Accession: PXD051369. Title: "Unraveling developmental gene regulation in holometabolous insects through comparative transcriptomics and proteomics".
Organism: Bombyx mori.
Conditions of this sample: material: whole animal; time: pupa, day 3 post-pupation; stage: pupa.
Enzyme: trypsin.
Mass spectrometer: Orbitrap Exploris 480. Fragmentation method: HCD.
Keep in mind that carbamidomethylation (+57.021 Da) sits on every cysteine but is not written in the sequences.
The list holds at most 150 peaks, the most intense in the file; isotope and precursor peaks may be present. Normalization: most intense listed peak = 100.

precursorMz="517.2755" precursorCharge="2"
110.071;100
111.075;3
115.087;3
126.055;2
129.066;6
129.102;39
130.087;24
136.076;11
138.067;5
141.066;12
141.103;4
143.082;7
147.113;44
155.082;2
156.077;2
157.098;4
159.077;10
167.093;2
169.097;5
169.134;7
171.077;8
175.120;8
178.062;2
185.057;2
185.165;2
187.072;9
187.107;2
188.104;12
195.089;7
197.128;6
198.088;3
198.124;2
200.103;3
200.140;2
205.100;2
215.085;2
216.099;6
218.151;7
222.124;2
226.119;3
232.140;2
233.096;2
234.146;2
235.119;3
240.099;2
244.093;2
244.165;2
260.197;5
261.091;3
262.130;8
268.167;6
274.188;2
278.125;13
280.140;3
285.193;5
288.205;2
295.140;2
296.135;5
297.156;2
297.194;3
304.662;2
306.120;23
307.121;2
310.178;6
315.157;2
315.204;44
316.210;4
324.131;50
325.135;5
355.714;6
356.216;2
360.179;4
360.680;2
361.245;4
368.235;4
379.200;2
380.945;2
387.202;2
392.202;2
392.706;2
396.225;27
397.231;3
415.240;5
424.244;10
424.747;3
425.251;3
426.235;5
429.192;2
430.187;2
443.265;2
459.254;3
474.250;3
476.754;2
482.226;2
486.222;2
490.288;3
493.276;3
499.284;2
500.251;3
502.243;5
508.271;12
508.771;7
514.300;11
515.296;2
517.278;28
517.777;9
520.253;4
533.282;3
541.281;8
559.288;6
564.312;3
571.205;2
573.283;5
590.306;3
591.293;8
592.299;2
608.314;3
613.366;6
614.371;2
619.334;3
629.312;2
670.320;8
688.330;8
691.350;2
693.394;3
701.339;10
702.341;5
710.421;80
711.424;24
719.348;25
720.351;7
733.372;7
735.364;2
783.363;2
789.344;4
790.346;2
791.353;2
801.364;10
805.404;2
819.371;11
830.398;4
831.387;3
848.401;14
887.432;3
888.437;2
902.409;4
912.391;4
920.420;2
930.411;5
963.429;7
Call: EGHPVAQPAK
Match confidence: confident
Close rivals: none
PTMs: none | Theoretical neutral mass: 1032.5352 Da | Precursor error: +1.2 ppm | Precursor neutral mass: 1032.536 Da | Specificity: one end was not made by the enzyme
Fragment matches: [(110.071, "immonium H"), (111.075, "immonium H 13C"), (129.102, "y1-H2O"), (130.087, "y1-NH3"), (141.103, "internal PA-CO"), (147.113, "y1"), (159.077, "a2"), (167.093, "internal GH-CO"), (169.097, "internal PA"), (169.134, "internal PV-CO"), (187.072, "b2"), (195.089, "internal GH"), (197.128, "internal PV"), (198.124, "internal QP-CO"), (200.103, "internal AQ"), (200.140, "y2-H2O"), (218.151, "y2"), (226.119, "internal QP"), (235.119, "internal HP"), (268.167, "internal PVA"), (296.135, "a3"), (297.156, "internal AQP"), (297.194, "y3-H2O"), (306.120, "b3-H2O"), (307.121, "b3-H2O 13C"), (315.204, "y3"), (316.210, "y3 13C"), (324.131, "b3"), (325.135, "b3 13C"), (355.714, "y7^2"), (356.216, "y7^2 13C"), (360.179, "b7^2"), (360.680, "b7^2 13C"), (396.225, "internal PVAQ"), (397.231, "internal PVAQ 13C"), (424.244, "y8^2"), (424.747, "y8^2 13C"), (425.251, "y4-H2O"), (426.235, "y4-NH3"), (443.265, "y4"), (493.276, "internal PVAQP"), (502.243, "b5-H2O"), (508.271, "prec-H2O^2"), (508.771, "prec-H2O^2 13C"), (514.300, "y5"), (517.278, "prec^2"), (517.777, "prec^2 13C"), (520.253, "b5"), (564.312, "internal PVAQPA"), (573.283, "b6-H2O"), (591.293, "b6"), (592.299, "b6 13C"), (613.366, "y6"), (614.371, "y6 13C"), (691.350, "a7"), (693.394, "y7-NH3"), (701.339, "b7-H2O"), (702.341, "b7-H2O 13C"), (710.421, "y7"), (711.424, "y7 13C"), (719.348, "b7"), (720.351, "b7 13C"), (887.432, "b9"), (888.437, "b9 13C")]